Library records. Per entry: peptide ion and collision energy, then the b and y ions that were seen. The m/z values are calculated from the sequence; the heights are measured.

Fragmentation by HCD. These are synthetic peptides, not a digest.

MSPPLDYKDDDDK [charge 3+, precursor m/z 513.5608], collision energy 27
147.1128 4.00 = y1
219.0798 15.00 = b2
262.1397 14.00 = y2
377.1667 2.00 = y3
449.6931 17.00 = y7 2+
492.1936 3.00 = y4
563.7486 1.00 = y9 2+
607.2206 5.00 = y5
612.2750 24.00 = y10 2+
660.8013 100.00 = y11 2+
704.3174 27.00 = y12 2+
735.3156 1.00 = y6
898.3788 3.00 = y7
1013.4058 3.00 = y8
1126.4899 1.00 = y9
1223.5426 7.00 = y10

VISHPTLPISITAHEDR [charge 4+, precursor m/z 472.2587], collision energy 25
175.1190 18.99 = y1
213.1598 23.00 = b2
278.6273 8.00 = y4 2+
290.1459 2.00 = y2
314.1459 3.00 = y5 2+
318.1792 14.00 = b6 2+
364.6697 18.01 = y6 2+
374.7213 5.00 = b7 2+
380.1999 95.02 = y10 3+
419.1885 10.00 = y3
421.2118 10.00 = y7 2+
423.2476 9.00 = b8 2+
437.2507 9.00 = b4
464.7278 81.98 = y8 2+
483.9281 24.00 = y13 3+
521.2698 31.01 = y9 2+
529.6144 21.00 = y14 3+
556.2474 18.01 = y4
558.6251 93.02 = y15 3+
569.7962 97.02 = y10 2+
596.3197 87.99 = y16 3+
626.3383 7.00 = y11 2+
627.2845 17.00 = y5
635.3511 21.00 = b6
676.8621 6.00 = y12 2+
725.3884 100.00 = y13 2+
728.3322 30.00 = y6
748.4352 38.99 = b7
841.4163 6.00 = y7
845.4880 3.00 = b8
928.4483 18.01 = y8
1041.5323 3.00 = y9
1138.5851 11.00 = y10

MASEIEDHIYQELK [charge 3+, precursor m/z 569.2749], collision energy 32
147.1128 32.01 = y1
203.0849 38.99 = b2
260.1969 37.01 = y2
290.1169 5.00 = b3
389.2395 9.00 = y3
419.1595 1.00 = b4
465.7558 8.00 = y7 2+
517.2980 9.00 = y4
523.2693 12.00 = y8 2+
587.7906 13.00 = y9 2+
644.3326 42.99 = y10 2+
680.3614 39.99 = y5
708.8539 15.00 = y11 2+
752.3699 100.00 = y12 2+
787.8885 68.99 = y13 2+
793.4454 18.01 = y6
930.5043 18.01 = y7
1045.5312 18.99 = y8
1174.5739 20.00 = y9
1189.5194 1.00 = b10
1287.6580 9.00 = y10

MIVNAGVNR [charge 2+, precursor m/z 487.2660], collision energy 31
175.1190 5.00 = y1
245.1318 33.01 = b2
289.1619 3.00 = y2
344.2002 3.00 = b3
388.2303 3.00 = y3
445.2518 20.00 = y4
516.2889 22.00 = y5
630.3318 60.99 = y6
729.4002 100.00 = y7
842.4843 11.00 = y8

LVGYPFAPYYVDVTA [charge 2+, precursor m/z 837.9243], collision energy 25
191.1026 100.00 = y2
213.1598 18.99 = b2
270.1812 22.00 = b3
290.1711 8.00 = y3
405.1980 3.00 = y4
433.2445 34.01 = b4
504.2664 4.00 = y5
530.2973 4.00 = b5
667.3297 2.00 = y6
677.3657 16.00 = b6
748.4028 60.01 = b7
927.4458 20.00 = y8
998.4829 3.00 = y9
1008.5189 27.00 = b9
1171.5823 29.00 = b10
1242.6041 11.00 = y11
1270.6506 14.00 = b11
1385.6776 58.01 = b12
1484.7460 10.00 = b13

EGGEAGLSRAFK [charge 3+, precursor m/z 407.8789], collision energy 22
147.1128 3.00 = y1
187.0713 22.00 = b2
244.0928 2.00 = b3
304.6794 12.00 = y5 2+
361.2214 9.00 = y6 2+
389.7321 89.99 = y7 2+
425.2507 100.00 = y8 2+
489.7720 9.00 = y9 2+
518.2827 20.00 = y10 2+
546.7935 10.00 = y11 2+
608.3515 3.00 = y5

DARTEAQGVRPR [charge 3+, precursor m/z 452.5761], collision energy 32
175.1190 15.79 = y1
187.0713 10.53 = b2
272.1717 26.32 = y2
292.6850 5.27 = y5 2+
343.1725 10.53 = b3
392.2328 52.63 = y7 2+
444.2201 5.27 = b4
456.7541 26.32 = y8 2+
507.2780 100.00 = y9 2+
542.7783 15.79 = b10 2+
573.2627 42.13 = b5
584.3627 5.27 = y5
591.3047 10.53 = b11 2+
644.2998 31.59 = b6
829.3799 5.27 = b8

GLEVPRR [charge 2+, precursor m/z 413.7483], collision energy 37
171.1128 81.01 = b2
175.1190 100.00 = y1
264.1743 47.00 = y4 2+
300.1554 23.00 = b3
328.6956 9.00 = y5 2+
385.2376 12.00 = y6 2+
428.2728 40.99 = y3
527.3412 14.00 = y4
656.3839 14.00 = y5

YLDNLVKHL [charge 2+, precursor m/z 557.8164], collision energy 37
132.1019 5.00 = y1
269.1608 100.00 = y2
277.1547 18.99 = b2
305.2078 1.00 = y5 2+
362.2292 3.00 = y6 2+
392.1816 9.00 = b3
397.2558 36.01 = y3
419.7427 7.00 = y7 2+
476.2847 7.00 = y8 2+
496.3242 17.00 = y4
506.2245 5.00 = b4
609.4083 7.00 = y5
619.3086 3.00 = b5
723.4512 12.00 = y6
838.4781 35.01 = y7
951.5622 9.00 = y8

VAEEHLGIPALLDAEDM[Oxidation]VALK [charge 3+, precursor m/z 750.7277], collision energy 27
147.1128 18.01 = y1
171.1128 5.00 = b2
260.1969 16.00 = y2
300.1554 8.00 = b3
331.2340 16.00 = y3
425.2269 2.00 = b8 2+
429.1980 2.00 = b4
430.3024 6.00 = y4
446.7259 4.00 = y8 2+
473.7533 13.00 = b9 2+
504.2393 3.00 = y9 2+
509.2718 43.99 = b10 2+
560.7814 12.00 = y10 2+
565.8138 37.01 = b11 2+
577.3378 9.00 = y5
617.3234 3.00 = y11 2+
622.3559 9.00 = b12 2+
679.3409 10.00 = b6
679.8694 9.00 = b13 2+
692.3647 30.00 = y6
701.3683 18.01 = y13 2+
715.3879 5.00 = b14 2+
736.3624 12.00 = b7
821.4073 41.99 = y7
837.4227 3.00 = b16 2+
849.4465 95.02 = b8
892.4445 42.99 = y8
910.9404 6.00 = b17 2+
960.4746 3.00 = b18 2+
995.9932 5.00 = b19 2+
1007.4714 100.00 = y9
1017.5364 71.00 = b10
1040.5352 1.00 = y19 2+
1076.0537 1.00 = y20 2+
1120.5554 33.01 = y10
1130.6205 50.98 = b11
1233.6395 4.00 = y11
1243.7045 6.00 = b12
1304.6766 2.00 = y12
1358.7314 3.00 = b13
1401.7294 1.00 = y13
1429.7686 1.00 = b14